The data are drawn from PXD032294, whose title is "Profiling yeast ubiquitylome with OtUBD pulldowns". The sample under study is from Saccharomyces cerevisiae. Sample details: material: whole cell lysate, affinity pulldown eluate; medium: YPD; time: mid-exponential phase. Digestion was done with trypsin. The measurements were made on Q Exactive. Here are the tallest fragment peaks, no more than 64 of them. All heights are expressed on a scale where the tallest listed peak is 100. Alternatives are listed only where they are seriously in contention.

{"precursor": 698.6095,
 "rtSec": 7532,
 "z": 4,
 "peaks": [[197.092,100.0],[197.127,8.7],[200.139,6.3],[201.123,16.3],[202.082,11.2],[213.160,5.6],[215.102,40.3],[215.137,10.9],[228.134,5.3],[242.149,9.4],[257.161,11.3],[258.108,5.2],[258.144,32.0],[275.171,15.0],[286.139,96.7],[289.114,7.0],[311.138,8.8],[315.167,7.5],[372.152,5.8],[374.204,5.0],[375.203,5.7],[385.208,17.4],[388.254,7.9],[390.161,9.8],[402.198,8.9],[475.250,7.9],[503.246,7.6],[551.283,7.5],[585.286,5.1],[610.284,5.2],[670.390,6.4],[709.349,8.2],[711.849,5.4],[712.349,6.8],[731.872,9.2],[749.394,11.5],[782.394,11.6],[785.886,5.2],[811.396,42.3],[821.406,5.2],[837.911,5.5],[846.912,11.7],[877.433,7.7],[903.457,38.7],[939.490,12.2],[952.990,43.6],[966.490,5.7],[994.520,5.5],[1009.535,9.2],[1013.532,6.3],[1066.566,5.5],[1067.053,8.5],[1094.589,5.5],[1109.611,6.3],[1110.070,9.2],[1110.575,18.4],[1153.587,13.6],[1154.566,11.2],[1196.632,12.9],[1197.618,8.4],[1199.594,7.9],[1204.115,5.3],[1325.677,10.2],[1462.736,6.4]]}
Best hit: [+42.0106]-TAAVTSSNIVLETHESGIKPYFEQK [0.99]
Mods: acetylation on the N-terminus | Chemical formula: C124H195N31O42 | Monoisotopic mass: 2790.4076 Da | Matched intensity: 79% | Bonds covered: 19 of 24 | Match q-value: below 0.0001 | From protein: 26S proteasome regulatory subunit 8 homolog (RPT6, Q01939) | Organism: Saccharomyces cerevisiae | Order not shown by the fragments: T1-A2, G17-I18, P20-Y21, F22-E23, Q24-K25
Ion assignments:
y2	275.171
y4	551.283
y6	811.396
y7	939.490
y9	1109.611
y10	1196.632
y11	1325.677
y12	1462.736
y12^2	731.872
y13^2	782.394
y14^2	846.912
y15^2	903.457
y16^2	952.990
y17^2	1009.535
y18^2	1066.566
y19^2	1110.070
y20^2	1153.587
y21^2	1204.115
b2	215.102
b3	286.139
b4	385.208
y2-H2O	257.161
y14-H2O^2	837.911
b2-H2O	197.092
a3	258.144
NI-CO internal	200.139
VT internal	201.123
SN internal	202.082
IV internal	213.160
NI internal	228.134
AAV internal	242.149
EQ internal	258.108
SSN internal	289.114
YF internal	311.138
SNI internal	315.167
TSSN internal	390.161
SSNI internal	402.198
y19^2 13C	1110.575